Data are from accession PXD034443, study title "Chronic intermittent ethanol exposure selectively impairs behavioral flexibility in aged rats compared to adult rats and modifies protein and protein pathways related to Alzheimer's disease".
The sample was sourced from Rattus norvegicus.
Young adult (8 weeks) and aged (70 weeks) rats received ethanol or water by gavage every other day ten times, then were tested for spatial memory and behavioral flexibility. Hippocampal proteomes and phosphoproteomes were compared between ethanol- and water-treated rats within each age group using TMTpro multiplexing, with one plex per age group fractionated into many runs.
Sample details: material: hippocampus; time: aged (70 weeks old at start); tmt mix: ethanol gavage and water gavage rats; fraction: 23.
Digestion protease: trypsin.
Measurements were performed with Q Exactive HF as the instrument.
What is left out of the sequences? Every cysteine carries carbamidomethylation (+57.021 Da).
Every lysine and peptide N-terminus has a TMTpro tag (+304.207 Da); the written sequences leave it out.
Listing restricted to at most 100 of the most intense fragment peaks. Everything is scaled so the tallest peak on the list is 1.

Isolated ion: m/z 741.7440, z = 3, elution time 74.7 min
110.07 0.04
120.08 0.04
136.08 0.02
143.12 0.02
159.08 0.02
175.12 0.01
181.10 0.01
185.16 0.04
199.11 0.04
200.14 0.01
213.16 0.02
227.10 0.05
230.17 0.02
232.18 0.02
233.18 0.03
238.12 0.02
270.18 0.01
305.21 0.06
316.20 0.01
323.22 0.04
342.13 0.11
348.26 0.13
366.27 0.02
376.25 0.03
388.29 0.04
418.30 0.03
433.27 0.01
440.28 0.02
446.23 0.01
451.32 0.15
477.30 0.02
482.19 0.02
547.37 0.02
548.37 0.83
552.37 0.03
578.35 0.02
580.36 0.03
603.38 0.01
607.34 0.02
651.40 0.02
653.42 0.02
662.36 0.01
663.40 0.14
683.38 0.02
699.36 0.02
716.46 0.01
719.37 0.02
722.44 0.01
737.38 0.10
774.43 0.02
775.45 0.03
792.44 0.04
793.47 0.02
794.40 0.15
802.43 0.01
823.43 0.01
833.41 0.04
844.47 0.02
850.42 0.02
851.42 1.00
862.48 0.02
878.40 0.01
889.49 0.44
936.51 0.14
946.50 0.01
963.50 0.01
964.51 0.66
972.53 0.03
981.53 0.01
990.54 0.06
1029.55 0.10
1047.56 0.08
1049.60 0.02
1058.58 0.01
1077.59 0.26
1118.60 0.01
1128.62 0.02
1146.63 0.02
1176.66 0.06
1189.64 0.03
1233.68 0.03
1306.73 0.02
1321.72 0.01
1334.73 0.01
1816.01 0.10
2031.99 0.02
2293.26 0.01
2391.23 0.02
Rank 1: ATEMGGILVGTPEDPK
Estimated confidence: very high
Other candidates: none close
Mods: only the fixed ones
Monoisotopic mass: 2222.2114 Da
Bonds covered: 14 of 15
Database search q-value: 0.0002
Taxon: Rattus norvegicus
Measured neutral mass: 2222.210 Da
Order not shown by the fragments: E3-M4
What each peak is: 159.08 = int(GT), 181.10 = int(TP-H2O), 185.16 = int(LV-CO), 199.11 = int(TP), 213.16 = int(LV), 227.10 = int(PE), 270.18 = int(LVG), 305.21 = tag ion, 342.13 = int(PED), 348.26 = a1+, 376.25 = b1+, 451.32 = y1+, 477.30 = b2+, 548.37 = y2+, 578.35 = a3+, 663.40 = y3+, 719.37 = b4-H2O+, 737.38 = b4+, 774.43 = y4-H2O+, 792.44 = y4+, 794.40 = b5+, 823.43 = a6+, 833.41 = b6-H2O+, 851.42 = b6+, 889.49 = y5+, 936.51 = a7+, 946.50 = b7-H2O+, 964.51 = b7+, 972.53 = y6-H2O+, 990.54 = y6+, 1029.55 = y7-H2O+, 1047.56 = y7+, 1049.60 = a8+, 1077.59 = b8+, 1128.62 = y8-H2O+, 1146.63 = y8+, 1176.66 = b9+, 1233.68 = b10+, 1334.73 = b11+